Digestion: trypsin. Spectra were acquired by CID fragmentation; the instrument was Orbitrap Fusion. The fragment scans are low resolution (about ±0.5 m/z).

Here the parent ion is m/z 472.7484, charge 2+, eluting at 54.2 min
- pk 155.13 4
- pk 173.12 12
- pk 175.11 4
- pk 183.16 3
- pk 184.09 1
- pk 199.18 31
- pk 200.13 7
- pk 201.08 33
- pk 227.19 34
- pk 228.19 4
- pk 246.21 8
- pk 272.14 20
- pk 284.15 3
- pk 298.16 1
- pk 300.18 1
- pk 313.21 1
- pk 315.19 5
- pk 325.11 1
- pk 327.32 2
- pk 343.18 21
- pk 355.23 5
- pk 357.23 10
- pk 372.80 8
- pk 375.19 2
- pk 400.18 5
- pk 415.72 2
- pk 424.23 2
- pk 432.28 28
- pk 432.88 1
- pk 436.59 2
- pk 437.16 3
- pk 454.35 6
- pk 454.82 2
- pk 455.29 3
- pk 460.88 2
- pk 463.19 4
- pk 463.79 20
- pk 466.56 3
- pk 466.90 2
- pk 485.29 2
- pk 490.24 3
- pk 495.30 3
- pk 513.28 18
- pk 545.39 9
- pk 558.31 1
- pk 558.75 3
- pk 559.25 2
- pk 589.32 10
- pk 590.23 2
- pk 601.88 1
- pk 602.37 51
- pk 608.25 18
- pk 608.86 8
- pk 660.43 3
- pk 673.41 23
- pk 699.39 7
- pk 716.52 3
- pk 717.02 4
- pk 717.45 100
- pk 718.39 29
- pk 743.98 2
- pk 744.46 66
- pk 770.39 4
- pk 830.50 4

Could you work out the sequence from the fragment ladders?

Neutral mass 943.482 Da (precursor m/z 472.7484, 2+).

Take water plus a proton (19.018) as the start and read the y series from the C-terminus:
y1 175.11: +156.09 = R
y2 246.21: +71.10 = A
y3 432.28: +186.07 = W
y4 545.39: +113.11 = L/I
y5 602.37: +56.98 = G
y6 673.41: +71.04 = A
y7 744.46: +71.05 = A
Gap from the last y ion to MH+: 200.03 = a gap that could be A + E, or L/I + S, or T + V

The b series goes from the N-terminus, and its starting value is a proton (1.007):
b2 201.08: +200.07 = a gap that could be A + E, or L/I + S, or T + V
b3 272.14: +71.06 = A
b4 343.18: +71.04 = A
b5 400.18: +57.00 = G
b6 513.28: +113.10 = L/I
b7 699.39: +186.11 = W
b8 770.39: +71.00 = A
Step from the last b ion to MH+ less water: 156.09 = R

The steps fix <gap 200.07>AAGLWAR, where a mass stands for residues that they leave open. Each L may be isoleucine.

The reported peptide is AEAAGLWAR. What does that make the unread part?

AE accounts for the 200.07 gap (calc. 200.080).
The peptide's calculated mass is 943.488 Da.

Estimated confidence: 99%
Peak annotations: 173.12 is a2, 175.11 is y1, 183.16 is b2-H2O, 201.08 is b2, 246.21 is y2, 272.14 is b3, 315.19 is a4, 343.18 is b4, 372.80 is y7²⁺, 400.18 is b5, 432.28 is y3, 463.79 is prec-H2O²⁺, 495.30 is b6-H2O, 513.28 is b6, 545.39 is y4, 602.37 is y5, 673.41 is y6, 699.39 is b7, 744.46 is y7, 770.39 is b8